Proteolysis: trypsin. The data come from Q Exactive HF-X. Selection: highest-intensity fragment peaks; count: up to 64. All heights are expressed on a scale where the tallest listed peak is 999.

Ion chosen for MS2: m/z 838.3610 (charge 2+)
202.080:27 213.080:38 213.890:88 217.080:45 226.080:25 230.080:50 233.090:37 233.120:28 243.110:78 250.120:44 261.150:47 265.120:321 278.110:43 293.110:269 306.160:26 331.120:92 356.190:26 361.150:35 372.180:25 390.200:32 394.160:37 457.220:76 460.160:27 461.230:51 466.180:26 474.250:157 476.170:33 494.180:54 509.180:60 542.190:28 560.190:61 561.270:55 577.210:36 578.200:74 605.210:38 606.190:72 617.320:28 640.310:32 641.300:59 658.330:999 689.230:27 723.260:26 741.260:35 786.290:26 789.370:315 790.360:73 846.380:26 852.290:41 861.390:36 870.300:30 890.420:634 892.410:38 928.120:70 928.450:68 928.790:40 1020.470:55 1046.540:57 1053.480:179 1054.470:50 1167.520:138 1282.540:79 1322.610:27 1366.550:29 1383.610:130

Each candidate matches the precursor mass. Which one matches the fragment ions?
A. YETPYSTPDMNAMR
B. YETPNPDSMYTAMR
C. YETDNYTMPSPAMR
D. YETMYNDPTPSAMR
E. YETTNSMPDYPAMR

C

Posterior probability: 99%
What each peak is: 306.160 y2 | 474.250 y4 | 561.270 y5 | 658.330 y6 | 789.370 y7 | 890.420 y8 | 1053.480 y9 | 1167.520 y10 | 1282.540 y11 | 1383.610 y12 | 293.110 b2 | 394.160 b3 | 509.180 b4 | 786.290 b6 | 457.220 y4-NH3 | 640.310 y6-H2O | 641.300 y6-NH3 | 1366.550 y12-NH3 | 605.210 b5-H2O | 606.190 b5-NH3 | 870.300 b7-NH3 | 265.120 a2 | 217.080 int TD | 278.110 int NY